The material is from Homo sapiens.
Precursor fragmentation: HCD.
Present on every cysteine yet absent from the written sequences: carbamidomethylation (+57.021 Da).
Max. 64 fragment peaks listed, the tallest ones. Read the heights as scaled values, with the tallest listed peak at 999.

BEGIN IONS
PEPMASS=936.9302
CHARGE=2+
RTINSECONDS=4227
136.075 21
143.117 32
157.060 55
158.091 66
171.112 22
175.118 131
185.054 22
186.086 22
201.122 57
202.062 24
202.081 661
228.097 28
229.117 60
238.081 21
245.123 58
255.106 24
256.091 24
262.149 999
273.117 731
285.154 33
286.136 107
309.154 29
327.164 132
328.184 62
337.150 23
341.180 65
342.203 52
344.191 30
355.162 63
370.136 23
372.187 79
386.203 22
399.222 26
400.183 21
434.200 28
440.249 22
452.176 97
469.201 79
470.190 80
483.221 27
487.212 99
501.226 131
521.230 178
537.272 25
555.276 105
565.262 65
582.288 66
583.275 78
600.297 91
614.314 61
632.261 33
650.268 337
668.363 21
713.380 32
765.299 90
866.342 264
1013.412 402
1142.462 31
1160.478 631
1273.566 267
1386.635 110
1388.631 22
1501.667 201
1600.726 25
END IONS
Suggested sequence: SNAVDLLFFTDESGDSR, probability 99%
Mods: none
Monoisotopic mass: 1871.8537 Da
Precursor mass error: -4.2 ppm
Intensity explained: 86%
Cleavages seen: 14 of 16
Protein: Complement C1r subcomponent (C1R, P00736)
Position in protein: 280-296
Order not shown by the fragments: S1-N2, G14-D15
Ions assigned: 175.12 y1+; 262.15 y2+; 434.20 y4+; 521.23 y5+; 650.27 y6+; 765.30 y7+; 866.34 y8+; 1013.41 y9+; 1160.48 y10+; 1273.57 y11+; 1386.64 y12+; 1501.67 y13+; 1600.73 y14+; 202.08 b2+; 273.12 b3+; 372.19 b4+; 487.21 b5+; 600.30 b6+; 713.38 b7+; 158.09 y1-NH3+; 632.26 y6-H2O+; 1142.46 y10-H2O+; 185.05 b2-NH3+; 255.11 b3-H2O+; 256.09 b3-NH3+; 355.16 b4-NH3+; 469.20 b5-H2O+; 470.19 b5-NH3+; 582.29 b6-H2O+; 583.28 b6-NH3+; 245.12 a3+; 344.19 a4+; 143.12 int AV-CO; 171.11 int AV; 186.09 int NA; 201.12 int DL-CO; 229.12 int DL; 285.15 int NAV; 286.14 int AVD; 328.18 int VDL; 342.20 int DLL; 399.22 int AVDL; 400.18 int NAVD